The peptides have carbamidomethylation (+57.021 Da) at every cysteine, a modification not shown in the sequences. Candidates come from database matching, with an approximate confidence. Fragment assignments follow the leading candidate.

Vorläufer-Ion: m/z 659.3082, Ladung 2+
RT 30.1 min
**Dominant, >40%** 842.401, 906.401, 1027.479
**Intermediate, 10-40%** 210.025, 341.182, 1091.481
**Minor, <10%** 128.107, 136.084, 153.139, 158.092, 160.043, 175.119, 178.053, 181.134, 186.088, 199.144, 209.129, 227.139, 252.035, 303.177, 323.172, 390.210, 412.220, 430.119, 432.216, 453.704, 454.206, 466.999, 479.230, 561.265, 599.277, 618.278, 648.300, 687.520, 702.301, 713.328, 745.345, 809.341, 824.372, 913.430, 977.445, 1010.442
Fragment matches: 175.119 is y1 +R | 303.177 is y2 +Q | 432.216 is y3 +E | 561.265 is y4 +E | 809.341 is y6 +TM(+15.99) | 906.401 is y7 +P | 453.704 is y7++ | 977.445 is y8 +A | 1091.481 is y9 +N | 227.139 is b2 +(+42.01)-LA | 341.182 is b3 +N | 412.220 is b4 +A | 158.092 is y1-NH3 | 745.345 is y6-CH4SO | 842.401 is y7-CH4SO | 1027.479 is y9-CH4SO | 209.129 is b2-H2O | 323.172 is b3-H2O | 128.107 is a1 | 199.144 is a2
Ranking:
- (+42.01)-LANAPTM(+15.99)EEQR: 85%
Mods: acetylation on the N-terminus and oxidation on M7
Formula: C53H88N16O21S
Calculated monoisotopic mass: 1316.6031 Da
Error: -0.9 ppm
Explained intensity: 82%
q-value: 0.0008
Protein match: Betaine lipid synthase (BTA1, Q6DN05)

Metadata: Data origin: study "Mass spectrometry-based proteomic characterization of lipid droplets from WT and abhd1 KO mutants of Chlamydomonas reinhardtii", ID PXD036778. Sample organism: Chlamydomonas reinhardtii. Sample details: material: isolated lipid droplets; treatment: nitrogen starvation; genotype: abhd1-2 knockout. The peptides come from proteins digested with trypsin. The data come from Q Exactive HF.